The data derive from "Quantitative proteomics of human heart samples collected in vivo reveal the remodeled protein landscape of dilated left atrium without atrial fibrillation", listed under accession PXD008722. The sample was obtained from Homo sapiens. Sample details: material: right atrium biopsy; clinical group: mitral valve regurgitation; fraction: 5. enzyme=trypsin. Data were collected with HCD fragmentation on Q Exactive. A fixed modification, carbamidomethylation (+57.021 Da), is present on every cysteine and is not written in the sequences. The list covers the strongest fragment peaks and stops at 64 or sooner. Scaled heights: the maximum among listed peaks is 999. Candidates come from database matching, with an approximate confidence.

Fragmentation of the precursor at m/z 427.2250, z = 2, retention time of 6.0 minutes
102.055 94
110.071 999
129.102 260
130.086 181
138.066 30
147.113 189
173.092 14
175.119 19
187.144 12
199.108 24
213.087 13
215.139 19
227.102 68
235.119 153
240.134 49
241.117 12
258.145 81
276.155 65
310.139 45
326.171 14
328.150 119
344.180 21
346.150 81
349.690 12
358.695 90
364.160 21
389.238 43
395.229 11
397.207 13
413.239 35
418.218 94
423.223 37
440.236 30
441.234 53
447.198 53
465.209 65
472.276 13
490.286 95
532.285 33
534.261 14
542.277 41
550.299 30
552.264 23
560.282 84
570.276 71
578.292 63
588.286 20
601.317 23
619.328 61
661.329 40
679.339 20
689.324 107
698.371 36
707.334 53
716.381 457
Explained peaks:
110.071 → Imm-H
716.381 → y6
129.102 → y1-H2O
147.113 → y1
130.086 → y1-NH3
235.119 → b2
328.150 → internal-PET
689.324 → b6-H2O
490.286 → y4
102.055 → Imm-E
418.218 → p-H2O^2
358.695 → y6^2
560.282 → b5-H2O
346.150 → b3-H2O
258.145 → y2-H2O
570.276 → internal-PETLE
227.102 → internal-PE
276.155 → y2
465.209 → b4
578.292 → b5
619.328 → y5
441.234 → internal-PETL
707.334 → b6
447.198 → b4-H2O
310.139 → internal-PET-H2O
389.238 → y3
698.371 → y6-H2O
550.299 → a5
199.108 → internal-PE-CO
601.317 → y5-H2O
364.160 → b3
344.180 → internal-ETL
679.339 → a6
215.139 → internal-TL
326.171 → internal-ETL-H2O
472.276 → y4-H2O
349.690 → y6-H2O^2
187.144 → internal-TL-CO
Best match: HPETLEK - 0.99
PTMs: none
Molecular formula: C37H60N10O13
Theoretical neutral mass: 852.4341 Da
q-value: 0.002
Measured neutral mass: 852.435 Da
Termini: one end was not made by the enzyme
Residues whose order the peaks leave open: none